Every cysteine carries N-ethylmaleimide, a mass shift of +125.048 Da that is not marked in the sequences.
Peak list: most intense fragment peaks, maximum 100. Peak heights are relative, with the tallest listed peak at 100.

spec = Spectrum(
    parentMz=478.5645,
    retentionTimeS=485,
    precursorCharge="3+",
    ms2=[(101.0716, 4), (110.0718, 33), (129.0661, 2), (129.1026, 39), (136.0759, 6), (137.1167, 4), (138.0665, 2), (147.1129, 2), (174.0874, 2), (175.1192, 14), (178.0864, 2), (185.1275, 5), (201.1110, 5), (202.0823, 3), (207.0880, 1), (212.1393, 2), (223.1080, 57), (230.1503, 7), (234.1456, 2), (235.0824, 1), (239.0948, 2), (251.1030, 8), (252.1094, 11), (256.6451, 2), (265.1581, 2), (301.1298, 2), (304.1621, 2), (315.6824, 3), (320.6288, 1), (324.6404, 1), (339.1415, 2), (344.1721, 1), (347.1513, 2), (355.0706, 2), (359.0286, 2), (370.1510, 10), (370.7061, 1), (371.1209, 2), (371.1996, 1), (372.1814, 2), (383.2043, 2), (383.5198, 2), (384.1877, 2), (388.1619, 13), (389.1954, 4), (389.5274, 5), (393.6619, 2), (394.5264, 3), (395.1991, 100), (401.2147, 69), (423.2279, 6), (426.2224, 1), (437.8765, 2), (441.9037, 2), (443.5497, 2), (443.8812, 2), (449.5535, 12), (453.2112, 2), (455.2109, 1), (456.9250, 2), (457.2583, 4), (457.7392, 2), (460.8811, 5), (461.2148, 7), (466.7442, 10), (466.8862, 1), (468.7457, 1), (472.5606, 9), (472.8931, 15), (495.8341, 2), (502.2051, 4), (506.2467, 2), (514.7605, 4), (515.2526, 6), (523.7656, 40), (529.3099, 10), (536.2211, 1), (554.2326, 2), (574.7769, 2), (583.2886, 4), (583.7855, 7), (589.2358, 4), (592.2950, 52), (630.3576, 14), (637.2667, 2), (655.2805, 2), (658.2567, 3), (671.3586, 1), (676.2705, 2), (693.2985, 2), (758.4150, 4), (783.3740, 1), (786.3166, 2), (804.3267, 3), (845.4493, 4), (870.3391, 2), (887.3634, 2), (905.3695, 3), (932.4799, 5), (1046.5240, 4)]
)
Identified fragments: y_1 +R (175.1192); y_2 +E (304.1621); y_3 +P (401.2147); y_3(2+) (201.1110); y_4 +K (529.3099); y_4(2+) (265.1581); y_5 +T (630.3576); y_5(2+) (315.6824); y_6 +Q (758.4150); y_7 +S (845.4493); y_7(2+) (423.2279); y_8 +S (932.4799); y_8(2+) (466.7442); y_9 +N (1046.5240); y_9(2+) (523.7656); y_10(2+) +H (592.2950); y_10(3+) (395.1991); y_11(3+) +Y (449.5535); b_2 +SY (251.1030); b_3 +H (388.1619); b_4 +N (502.2051); b_5 +S (589.2358); b_6 +S (676.2705); b_7 +Q (804.3267); b_8 +T (905.3695); y_3-H2O (383.2043); y_3-NH3 (384.1877); y_4-NH3(2+) (256.6451); y_6-H2O(2+) (370.7061); y_6-NH3(2+) (371.1996); y_8-H2O(2+) (457.7392); y_9-H2O(2+) (514.7605); y_9-NH3(2+) (515.2526); y_10-H2O(2+) (583.2886); y_10-NH3(2+) (583.7855); b_3-H2O (370.1510); b_6-H2O (658.2567); b_7-H2O (786.3166); b_7-H2O(2+) (393.6619); b_8-H2O (887.3634); a_2 (223.1080); parent-H2O(3+) (472.5606); parent-NH3(3+) (472.8931); internal-NS-CO (174.0874); internal-NS (202.0823); internal-TK-H2O (212.1393); internal-TK (230.1503); internal-HN (252.1094); internal-YH (301.1298); internal-HNS (339.1415); imm(Q) (101.0716); imm(H) (110.0718); imm(Y) (136.0759)
Rank 1: SYHNSSQTKPER
Chance of being right: 0.99
Modifications: none
Molecular formula: C59H92N20O22
Precursor mass error: +1.5 ppm
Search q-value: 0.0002
Protein: T-complex protein 1 subunit alpha (CCT1, P12613)
Protein positions: 472-483
Species: Drosophila melanogaster

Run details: The sample originates from Drosophila melanogaster. Recorded for this sample: strain: S2R+; material: cells; silac mix: Hakai knockdown (heavy) vs lacZ control knockdown (light), forward. The enzyme used for digestion was trypsin. The measurements used Q Exactive Plus as the mass spectrometer and HCD for fragmentation.